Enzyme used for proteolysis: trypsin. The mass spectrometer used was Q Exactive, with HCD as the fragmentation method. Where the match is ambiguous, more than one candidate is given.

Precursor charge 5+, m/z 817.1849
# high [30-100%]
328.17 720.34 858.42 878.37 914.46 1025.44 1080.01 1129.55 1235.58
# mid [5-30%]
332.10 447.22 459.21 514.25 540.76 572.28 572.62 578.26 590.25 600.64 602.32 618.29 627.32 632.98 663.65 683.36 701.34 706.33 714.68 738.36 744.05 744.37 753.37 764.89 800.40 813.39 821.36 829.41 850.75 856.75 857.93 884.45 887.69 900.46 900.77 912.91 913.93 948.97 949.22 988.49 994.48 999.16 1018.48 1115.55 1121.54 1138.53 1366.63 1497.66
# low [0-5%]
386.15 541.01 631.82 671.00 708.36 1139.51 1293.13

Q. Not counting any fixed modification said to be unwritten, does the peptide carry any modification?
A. Yes, the peptide has carbamidomethylation on C18.

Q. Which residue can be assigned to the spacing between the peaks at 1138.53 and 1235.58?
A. The spacing comes out at 97.05. That corresponds to proline (P), residue mass 97.05.

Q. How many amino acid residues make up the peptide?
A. 37 amino acid residues.

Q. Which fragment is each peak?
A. 447.22 (y4); 578.26 (y5 +M); 706.33 (y6 +Q); 821.36 (y7 +D); 878.37 (y8 +G); 1025.44 (y9 +F); 1138.53 (y10 +L); 1235.58 (y11 +P); 618.29 (y11^2+); 1366.63 (y12 +M); 1497.66 (y13 +M); 912.91 (y16^2+ +PMV); 683.36 (b13^2+); 764.89 (b14^2+ +Y); 829.41 (b15^2+ +E); 857.93 (b16^2+ +G); 572.28 (b16^3+); 914.46 (b17^2+ +I); 994.48 (b18^2+ +C[Carbamidomethyl]); 701.34 (b19^3+ +N); 1080.01 (b20^2+ +G); 720.34 (b20^3+); 1129.55 (b21^2+ +V); 753.37 (b21^3+); 1293.13 (b24^2+ +PMV); 328.17 (int. VPM); 332.10 (int. C[Carbamidomethyl]NG); 459.21 (int. PMVM); 590.25 (int. PMVMM); 572.62 (b16^3+ isotope); 858.42 (b16^2+ isotope)

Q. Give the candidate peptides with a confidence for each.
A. TRAFITHSGSHGIYEGIC[Carbamidomethyl]NGVPMVMMPLFGDQMDNAK
Estimated probability: 0.99

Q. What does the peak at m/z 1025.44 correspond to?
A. Assignment for m/z 1025.44: y9, i.e. the last 9 residues (FGDQMDNAK), charge 1+.

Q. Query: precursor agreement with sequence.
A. Referenced to the computed m/z of 817.1828, the error is +2.6 ppm.

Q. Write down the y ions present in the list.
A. y4, y5, y6, y7, y8, y9, y10, y11, y12, y13 and y16.